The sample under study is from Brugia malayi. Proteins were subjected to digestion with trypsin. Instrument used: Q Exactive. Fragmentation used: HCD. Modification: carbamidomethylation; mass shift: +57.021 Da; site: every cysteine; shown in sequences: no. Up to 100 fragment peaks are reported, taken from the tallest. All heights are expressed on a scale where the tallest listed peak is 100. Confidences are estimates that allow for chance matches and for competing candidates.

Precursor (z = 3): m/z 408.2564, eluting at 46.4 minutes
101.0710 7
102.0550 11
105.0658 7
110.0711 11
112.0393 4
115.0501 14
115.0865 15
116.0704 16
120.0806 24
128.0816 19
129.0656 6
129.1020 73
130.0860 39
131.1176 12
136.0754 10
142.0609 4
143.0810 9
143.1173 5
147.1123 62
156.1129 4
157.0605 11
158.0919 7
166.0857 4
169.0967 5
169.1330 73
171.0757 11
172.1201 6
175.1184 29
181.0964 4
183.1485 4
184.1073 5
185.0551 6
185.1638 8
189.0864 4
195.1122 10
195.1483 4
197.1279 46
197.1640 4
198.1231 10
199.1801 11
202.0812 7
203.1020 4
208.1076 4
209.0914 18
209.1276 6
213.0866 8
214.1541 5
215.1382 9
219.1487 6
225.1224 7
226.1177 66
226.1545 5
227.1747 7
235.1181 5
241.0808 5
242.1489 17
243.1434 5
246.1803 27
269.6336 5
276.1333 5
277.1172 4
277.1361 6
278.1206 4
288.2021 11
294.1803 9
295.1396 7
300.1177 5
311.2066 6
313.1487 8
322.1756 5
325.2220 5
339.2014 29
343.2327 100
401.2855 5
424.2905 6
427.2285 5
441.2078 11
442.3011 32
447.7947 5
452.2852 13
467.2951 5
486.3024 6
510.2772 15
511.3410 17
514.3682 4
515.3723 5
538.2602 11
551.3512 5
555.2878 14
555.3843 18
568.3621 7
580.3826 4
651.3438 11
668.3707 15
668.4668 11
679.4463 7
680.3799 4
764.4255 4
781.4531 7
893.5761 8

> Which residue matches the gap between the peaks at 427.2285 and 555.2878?
Observed 128.0593, residue mass 128.0586, matched to glutamine (Q).

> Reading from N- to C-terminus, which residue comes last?
K (lysine).

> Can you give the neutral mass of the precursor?
The neutral mass is 1221.747 Da, from (m/z − 1.00728) × 3.

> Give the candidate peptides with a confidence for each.
SNKPQLLVPVK
Posterior probability: 0.99

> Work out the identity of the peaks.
{"Imm-Q": 101.07, "y1-H2O": 129.10, "y1-NH3": 130.09, "y1": 147.11, "y3++": 172.12, "b2-NH3": 185.06, "b2": 202.08, "y2": 246.18, "b5-NH3++": 269.63, "b3-NH3": 313.15, "y3-H2O": 325.22, "int(PQL)": 339.20, "y3": 343.23, "y4-H2O": 424.29, "b4": 427.23, "y4": 442.30, "int(PQLL)": 452.29, "int(KPQL)": 467.30, "y9++": 511.34, "b5-NH3": 538.26, "int(PQLLV)": 551.35, "b5": 555.29, "y5": 555.38, "y10++": 568.36, "b6-NH3": 651.34, "b6": 668.37, "y6": 668.47, "b7-NH3": 764.43, "b7": 781.45, "y8": 893.58}